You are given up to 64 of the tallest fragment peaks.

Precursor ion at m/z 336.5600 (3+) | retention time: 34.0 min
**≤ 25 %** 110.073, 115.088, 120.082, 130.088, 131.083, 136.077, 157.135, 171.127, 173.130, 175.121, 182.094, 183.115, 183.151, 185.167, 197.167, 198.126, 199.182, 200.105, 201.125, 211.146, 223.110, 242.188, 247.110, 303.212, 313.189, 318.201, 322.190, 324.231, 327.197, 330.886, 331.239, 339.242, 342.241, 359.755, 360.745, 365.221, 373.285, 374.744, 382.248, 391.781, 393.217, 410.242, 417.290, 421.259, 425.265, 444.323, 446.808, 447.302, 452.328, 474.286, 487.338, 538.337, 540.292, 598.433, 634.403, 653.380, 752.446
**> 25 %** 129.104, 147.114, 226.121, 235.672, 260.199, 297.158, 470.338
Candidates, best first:
- PQAIKPILK [very strong]
PTMs: none | Elemental formula: C48H86N12O11 | Monoisotopic mass: 1006.6539 Da | Precursor error: +4.2 ppm | Protein: Stalled ribosome sensor GCN1 (GCN1, Q92616) | Position in protein: 2587-2595 | Protein's organism: Homo sapiens | Observed mass: 1006.658 Da | Order not shown by the fragments: P1-Q2
Peaks accounted for: 129.104 y(1)-H2O; 297.158 b(3); 226.121 b(2); 470.338 y(4); 235.672 y(4)++; 260.199 y(2); 147.114 y(1); 183.151 PI-CO internal; 211.146 PI internal; 130.088 y(1)-NH3; 410.242 b(4); 382.248 a(4); 373.285 y(3); 324.231 PIL internal; 447.302 y(8)-NH3++; 242.188 y(2)-H2O; 598.433 y(5); 198.126 a(2); 452.328 y(4)-H2O; 318.201 b(6)++; 330.886 precursor-NH3+++; 200.105 QA internal; 393.217 b(4)-NH3; 374.744 b(7)++; 391.781 y(7)++; 538.337 b(5); 313.189 QAI internal; 339.242 IKP internal

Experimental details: Organism(s): Homo sapiens. Precursor fragmentation: HCD.